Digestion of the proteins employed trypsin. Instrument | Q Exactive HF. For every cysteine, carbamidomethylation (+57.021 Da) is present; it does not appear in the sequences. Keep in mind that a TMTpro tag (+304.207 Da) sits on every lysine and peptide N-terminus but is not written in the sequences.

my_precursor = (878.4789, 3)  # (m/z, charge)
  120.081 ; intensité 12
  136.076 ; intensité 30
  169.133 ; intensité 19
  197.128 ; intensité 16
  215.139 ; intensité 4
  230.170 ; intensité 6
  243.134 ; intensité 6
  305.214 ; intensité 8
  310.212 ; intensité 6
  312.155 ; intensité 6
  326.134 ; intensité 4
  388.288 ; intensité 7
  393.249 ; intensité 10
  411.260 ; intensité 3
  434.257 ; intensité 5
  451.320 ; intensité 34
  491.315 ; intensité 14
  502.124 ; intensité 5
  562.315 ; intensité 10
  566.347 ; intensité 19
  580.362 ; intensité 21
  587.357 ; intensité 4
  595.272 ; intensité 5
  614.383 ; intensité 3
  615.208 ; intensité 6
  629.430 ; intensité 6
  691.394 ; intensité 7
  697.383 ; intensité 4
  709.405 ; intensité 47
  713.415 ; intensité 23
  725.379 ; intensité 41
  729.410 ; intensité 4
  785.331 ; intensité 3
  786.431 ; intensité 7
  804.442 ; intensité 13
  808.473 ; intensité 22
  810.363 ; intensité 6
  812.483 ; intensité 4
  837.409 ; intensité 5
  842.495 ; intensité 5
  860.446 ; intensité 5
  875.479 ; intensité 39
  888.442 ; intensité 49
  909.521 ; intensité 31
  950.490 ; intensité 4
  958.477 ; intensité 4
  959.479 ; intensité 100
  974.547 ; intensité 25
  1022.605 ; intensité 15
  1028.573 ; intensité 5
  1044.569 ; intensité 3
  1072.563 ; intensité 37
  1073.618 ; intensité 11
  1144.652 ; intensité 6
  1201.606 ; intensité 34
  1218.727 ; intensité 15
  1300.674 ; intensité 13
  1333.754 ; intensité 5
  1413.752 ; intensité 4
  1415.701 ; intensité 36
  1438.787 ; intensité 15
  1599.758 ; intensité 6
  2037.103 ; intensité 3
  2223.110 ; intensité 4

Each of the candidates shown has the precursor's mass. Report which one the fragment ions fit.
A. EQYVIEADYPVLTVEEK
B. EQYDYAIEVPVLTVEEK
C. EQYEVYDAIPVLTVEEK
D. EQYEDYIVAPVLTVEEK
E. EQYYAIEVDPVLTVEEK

EQYYAIEVDPVLTVEEK (E).

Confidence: confident, 99%
Annotation:
| m/z | ion |
|---|---|
| 451.320 | y1 +K |
| 580.362 | y2 +E |
| 709.405 | y3 +E |
| 808.473 | y4 +V |
| 909.521 | y5 +T |
| 1022.605 | y6 +L |
| 1218.727 | y8 +PV |
| 1333.754 | y9 +D |
| 434.257 | b1 +E |
| 562.315 | b2 +Q |
| 725.379 | b3 +Y |
| 888.442 | b4 +Y |
| 959.479 | b5 +A |
| 1072.563 | b6 +I |
| 1201.606 | b7 +E |
| 1300.674 | b8 +V |
| 1415.701 | b9 +D |
| 691.394 | y3-H2O |
| 697.383 | a3 |
| 860.446 | a4 |
| 1044.569 | a6 |
| 169.133 | PV-CO internal |
| 197.128 | PV internal |
| 215.139 | LT internal |
| 243.134 | IE internal |
| 310.212 | PVL internal |
| 312.155 | VDP internal |
| 411.260 | PVLT internal |
| 136.076 | immonium Y |
| 305.214 | tag ion |